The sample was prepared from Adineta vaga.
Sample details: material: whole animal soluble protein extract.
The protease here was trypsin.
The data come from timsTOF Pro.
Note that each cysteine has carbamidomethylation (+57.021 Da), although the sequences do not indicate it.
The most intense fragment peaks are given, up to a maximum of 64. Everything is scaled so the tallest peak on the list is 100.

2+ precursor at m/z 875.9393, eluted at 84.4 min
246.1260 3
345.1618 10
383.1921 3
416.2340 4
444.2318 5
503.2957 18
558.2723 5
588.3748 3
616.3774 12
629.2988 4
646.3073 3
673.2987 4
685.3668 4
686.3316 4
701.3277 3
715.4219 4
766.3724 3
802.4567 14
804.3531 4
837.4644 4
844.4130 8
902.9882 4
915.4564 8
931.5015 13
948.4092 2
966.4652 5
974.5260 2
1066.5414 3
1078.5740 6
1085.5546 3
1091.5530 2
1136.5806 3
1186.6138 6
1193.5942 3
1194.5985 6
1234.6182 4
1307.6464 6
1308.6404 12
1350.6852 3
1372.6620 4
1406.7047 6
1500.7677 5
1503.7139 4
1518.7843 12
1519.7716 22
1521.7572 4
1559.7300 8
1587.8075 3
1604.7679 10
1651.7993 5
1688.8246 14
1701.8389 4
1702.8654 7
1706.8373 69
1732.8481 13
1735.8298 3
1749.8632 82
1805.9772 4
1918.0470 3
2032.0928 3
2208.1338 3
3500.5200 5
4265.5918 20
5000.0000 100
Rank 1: VMNVNDFEWISQLR
Match probability: 0.99
PTMs: none | Elemental formula: C78H119N21O23S | Mass error: +7.5 ppm | Bond coverage: 9 of 13 | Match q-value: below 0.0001 | Neutral mass: 1749.864 Da
Peak annotations:
345.1618 b3+
416.2340 a4+
444.2318 b4+
503.2957 y4+
558.2723 b5+
616.3774 y5+
673.2987 b6+
802.4567 y6+
931.5015 y7+
1078.5740 y8+
1193.5942 y9+
1307.6464 y10+
1406.7047 y11+
1503.7139 y12-NH3+
1559.7300 b13-NH3+
1651.7993 y13+